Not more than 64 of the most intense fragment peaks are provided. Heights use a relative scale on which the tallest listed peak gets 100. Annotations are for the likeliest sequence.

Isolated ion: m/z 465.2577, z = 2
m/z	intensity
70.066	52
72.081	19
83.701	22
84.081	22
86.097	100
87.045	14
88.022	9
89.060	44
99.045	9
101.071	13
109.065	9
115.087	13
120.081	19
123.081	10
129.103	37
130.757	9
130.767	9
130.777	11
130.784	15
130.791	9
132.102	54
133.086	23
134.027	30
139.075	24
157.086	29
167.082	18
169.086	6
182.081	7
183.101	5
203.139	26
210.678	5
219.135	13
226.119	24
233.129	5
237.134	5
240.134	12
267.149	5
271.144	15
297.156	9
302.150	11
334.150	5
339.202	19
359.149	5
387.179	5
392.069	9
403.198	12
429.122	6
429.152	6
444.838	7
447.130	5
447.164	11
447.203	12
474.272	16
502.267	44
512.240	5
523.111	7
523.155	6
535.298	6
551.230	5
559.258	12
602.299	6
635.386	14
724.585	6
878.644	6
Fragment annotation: y1 +L at 132.102; y2 +A at 203.139; b4 at 403.198; b5 +V at 502.267; a2 at 233.129; a5 at 474.272; PAA internal at 240.134; PQA internal at 297.156; PAAV internal at 339.202; immonium P at 70.066; immonium V at 72.081; immonium L/I at 86.097; immonium Q at 101.071
Peptide matches:
  YPAAVPQAL, moderate, 80%

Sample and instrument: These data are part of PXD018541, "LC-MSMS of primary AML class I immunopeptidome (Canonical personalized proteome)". Species sampled: Homo sapiens. The study sought tumor-specific antigens for an anti-leukemia vaccine by deep profiling of MHC class I-presented peptides from primary acute myeloid leukemia samples of 19 patients. Immunopeptidomes were searched against personalized canonical proteomes derived from each patient's RNA sequencing. One patient sample was expanded as a xenograft tumor in immunodeficient mice. Experimental condition: material: leukemic blasts; clinical group: acute myeloid leukemia; extract: MHC class I peptides. Protease: none. For these measurements the instrument was Q Exactive HF.